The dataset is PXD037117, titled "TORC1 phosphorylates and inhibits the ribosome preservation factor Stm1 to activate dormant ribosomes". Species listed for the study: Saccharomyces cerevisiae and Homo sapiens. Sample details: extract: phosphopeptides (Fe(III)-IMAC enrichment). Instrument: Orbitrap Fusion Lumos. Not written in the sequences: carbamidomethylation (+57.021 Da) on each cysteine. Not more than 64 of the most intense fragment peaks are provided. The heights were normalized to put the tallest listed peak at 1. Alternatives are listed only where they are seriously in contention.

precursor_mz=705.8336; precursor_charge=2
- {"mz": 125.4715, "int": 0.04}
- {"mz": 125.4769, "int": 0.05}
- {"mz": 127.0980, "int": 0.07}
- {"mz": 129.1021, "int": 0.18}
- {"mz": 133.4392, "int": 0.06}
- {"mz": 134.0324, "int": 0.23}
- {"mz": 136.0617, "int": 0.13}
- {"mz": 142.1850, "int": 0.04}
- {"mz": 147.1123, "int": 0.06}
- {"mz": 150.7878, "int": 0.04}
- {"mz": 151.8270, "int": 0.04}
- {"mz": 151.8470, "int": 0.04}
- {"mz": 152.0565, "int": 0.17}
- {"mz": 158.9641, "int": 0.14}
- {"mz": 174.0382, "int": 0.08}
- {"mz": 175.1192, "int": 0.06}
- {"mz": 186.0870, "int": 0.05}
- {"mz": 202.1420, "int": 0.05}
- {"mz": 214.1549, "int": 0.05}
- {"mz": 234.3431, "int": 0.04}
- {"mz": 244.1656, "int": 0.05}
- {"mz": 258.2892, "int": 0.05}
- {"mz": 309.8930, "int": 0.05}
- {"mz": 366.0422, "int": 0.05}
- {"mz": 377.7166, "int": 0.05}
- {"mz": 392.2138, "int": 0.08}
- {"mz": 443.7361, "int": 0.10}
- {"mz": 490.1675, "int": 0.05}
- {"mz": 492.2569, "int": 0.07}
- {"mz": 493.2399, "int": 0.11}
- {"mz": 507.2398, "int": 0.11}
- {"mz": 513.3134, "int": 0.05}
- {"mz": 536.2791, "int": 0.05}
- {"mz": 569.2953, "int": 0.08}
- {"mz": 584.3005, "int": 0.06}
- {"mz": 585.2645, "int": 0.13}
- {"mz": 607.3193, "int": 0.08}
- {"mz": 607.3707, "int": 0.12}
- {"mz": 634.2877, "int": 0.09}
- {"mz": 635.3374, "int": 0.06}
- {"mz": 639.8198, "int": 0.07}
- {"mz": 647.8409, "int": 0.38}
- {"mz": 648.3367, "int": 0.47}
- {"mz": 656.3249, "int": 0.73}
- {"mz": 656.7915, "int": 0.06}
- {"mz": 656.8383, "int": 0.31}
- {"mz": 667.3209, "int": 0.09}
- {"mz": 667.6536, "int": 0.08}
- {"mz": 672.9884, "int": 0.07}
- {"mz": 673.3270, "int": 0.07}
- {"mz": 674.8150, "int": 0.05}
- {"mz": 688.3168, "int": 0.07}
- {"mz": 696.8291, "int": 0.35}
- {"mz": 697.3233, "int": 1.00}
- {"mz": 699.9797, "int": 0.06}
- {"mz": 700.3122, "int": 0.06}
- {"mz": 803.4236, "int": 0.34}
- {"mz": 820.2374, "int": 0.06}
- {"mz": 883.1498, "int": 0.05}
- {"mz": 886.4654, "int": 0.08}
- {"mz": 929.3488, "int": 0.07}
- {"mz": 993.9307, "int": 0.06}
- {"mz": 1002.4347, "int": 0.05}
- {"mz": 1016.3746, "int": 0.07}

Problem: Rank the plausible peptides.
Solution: QLANT(ph)PAKDSTGK
Estimated probability: 0.99

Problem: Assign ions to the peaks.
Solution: [(697.3233, "precursor-NH3++"), (696.8291, "precursor-H2O++"), (803.4236, "y8+"), (656.8383, "precursor-H3PO4++"), (129.1021, "y1-H2O+"), (585.2645, "y11++"), (507.2398, "y5+"), (443.7361, "y9-H3PO4++"), (607.3193, "b6-H3PO4+"), (392.2138, "y4+"), (886.4654, "y9-H3PO4+"), (635.3374, "y6+"), (147.1123, "y1+"), (536.2791, "y11-H3PO4++"), (1002.4347, "b9-NH3+"), (214.1549, "a2+")]

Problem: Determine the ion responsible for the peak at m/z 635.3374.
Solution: m/z 635.3374, ion y6+, the last 6 residues (KDSTGK), charge 1+.

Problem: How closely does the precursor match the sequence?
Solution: The theoretical m/z is 705.8349, which gives an error of -1.8 ppm.